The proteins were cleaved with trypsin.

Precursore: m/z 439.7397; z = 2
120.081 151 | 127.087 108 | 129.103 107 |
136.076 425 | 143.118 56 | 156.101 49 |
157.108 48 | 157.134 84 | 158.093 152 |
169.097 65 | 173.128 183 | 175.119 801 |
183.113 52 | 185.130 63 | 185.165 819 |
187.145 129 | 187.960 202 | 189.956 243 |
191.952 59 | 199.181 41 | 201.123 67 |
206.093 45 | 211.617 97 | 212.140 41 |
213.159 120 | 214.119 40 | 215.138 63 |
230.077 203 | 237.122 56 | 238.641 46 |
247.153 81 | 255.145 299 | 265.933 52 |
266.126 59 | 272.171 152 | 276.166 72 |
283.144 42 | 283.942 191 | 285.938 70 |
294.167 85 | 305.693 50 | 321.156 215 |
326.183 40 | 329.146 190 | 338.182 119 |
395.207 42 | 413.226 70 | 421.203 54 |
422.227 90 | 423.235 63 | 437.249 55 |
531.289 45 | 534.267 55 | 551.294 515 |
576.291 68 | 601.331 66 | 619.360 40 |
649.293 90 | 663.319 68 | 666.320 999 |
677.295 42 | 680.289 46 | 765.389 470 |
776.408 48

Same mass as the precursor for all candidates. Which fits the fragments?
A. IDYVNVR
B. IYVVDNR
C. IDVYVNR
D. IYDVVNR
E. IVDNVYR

Answer: E (IVDNVYR). b and y ions that find a matching peak: 2 for A, 2 for B, 3 for C, 2 for D and 7 for E.

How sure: 99%
Peak identities: 666.320 is y5, 185.165 is a2, 175.119 is y1, 551.294 is y4, 765.389 is y6, 136.076 is imm(Y), 321.156 is y2-NH3, 230.077 is int. DN, 329.146 is int. VDN, 158.093 is y1-NH3, 213.159 is b2, 338.182 is y2, 649.293 is y5-NH3, 534.267 is y4-NH3, 437.249 is y3, 157.108 is y1-H2O, 214.119 is int. NV
Probably mixed in: RHQVALEM[+15.9949]LSYHTR [z=4] - 276.166 is y2, 294.167 is b2, 413.226 is y3, 422.227 is b3, 576.291 is y4, 663.319 is y5, 776.408 is y6